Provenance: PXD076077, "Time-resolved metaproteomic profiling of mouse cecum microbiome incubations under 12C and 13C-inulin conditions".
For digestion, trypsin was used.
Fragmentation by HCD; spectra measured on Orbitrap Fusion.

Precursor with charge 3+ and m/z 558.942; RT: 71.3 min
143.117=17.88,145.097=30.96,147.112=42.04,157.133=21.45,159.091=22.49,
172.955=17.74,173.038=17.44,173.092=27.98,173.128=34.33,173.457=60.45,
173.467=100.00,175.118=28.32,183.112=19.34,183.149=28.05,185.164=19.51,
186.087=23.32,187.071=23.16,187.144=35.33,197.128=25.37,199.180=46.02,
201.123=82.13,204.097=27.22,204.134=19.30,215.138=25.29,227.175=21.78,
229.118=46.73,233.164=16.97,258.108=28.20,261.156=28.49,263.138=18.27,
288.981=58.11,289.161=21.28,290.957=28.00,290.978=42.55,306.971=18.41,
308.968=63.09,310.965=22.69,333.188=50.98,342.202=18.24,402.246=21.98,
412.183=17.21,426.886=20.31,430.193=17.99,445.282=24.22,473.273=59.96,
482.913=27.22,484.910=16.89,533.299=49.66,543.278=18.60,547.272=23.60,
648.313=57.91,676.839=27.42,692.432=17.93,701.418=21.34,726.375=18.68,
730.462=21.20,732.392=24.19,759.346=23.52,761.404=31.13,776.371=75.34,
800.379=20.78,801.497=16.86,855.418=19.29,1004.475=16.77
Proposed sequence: TAEGALQEVQDMLNR (confident, 99%)
Modified residues: none
Formula: C68H115N21O26S
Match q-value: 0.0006
Stretches of unproven order: T1-A2, E3-A5, D11-M12
Matched peaks: 776.371 is y6, 648.313 is y5, 145.097 is a2, 175.118 is y1, 173.092 is b2, 759.346 is y6-NH3, 402.246 is y3, 289.161 is y2, 800.379 is b8, 543.278 is b6, 430.193 is b5, 412.183 is b5-H2O, 1004.475 is y8